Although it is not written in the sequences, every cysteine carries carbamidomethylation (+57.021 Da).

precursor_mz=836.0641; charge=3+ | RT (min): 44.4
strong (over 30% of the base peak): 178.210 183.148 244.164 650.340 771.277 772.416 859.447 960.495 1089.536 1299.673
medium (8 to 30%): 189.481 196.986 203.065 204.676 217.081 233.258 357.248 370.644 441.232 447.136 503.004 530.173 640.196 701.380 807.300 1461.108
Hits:
- DDDTTSTAVEATPIETSADSAALPK 90%
Mods: none; Chemical formula: C103H168N26O46; Protein's organism: Mycolicibacterium smegmatis; Measured neutral mass: 2505.170 Da
Ion assignments: 203.065 a2 | 217.081 DT internal | 244.164 y2 | 357.248 y3 | 441.232 TPIE internal | 447.136 b4 | 530.173 b5-H2O | 650.340 y13^2+ | 701.380 y7 | 772.416 y8 | 807.300 b8 | 859.447 y9 | 960.495 y10 | 1089.536 y11 | 1299.673 y13

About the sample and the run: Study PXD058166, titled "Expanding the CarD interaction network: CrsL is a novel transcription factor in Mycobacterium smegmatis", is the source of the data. Sample from Mycolicibacterium smegmatis. The sample: material: cells; genotype: ApeB-FLAG; treatment: anhydrotetracycline induction; dose: 10 ng/mL anhydrotetracycline; time: stationary phase (24 h); medium: Middlebrook 7H9 with 0.2% glycerol and 0.05% Tween 80; extract: anti-FLAG immunoprecipitation eluate. Enzyme used for proteolysis: trypsin. Instrument and fragmentation method: Orbitrap Fusion Lumos, HCD.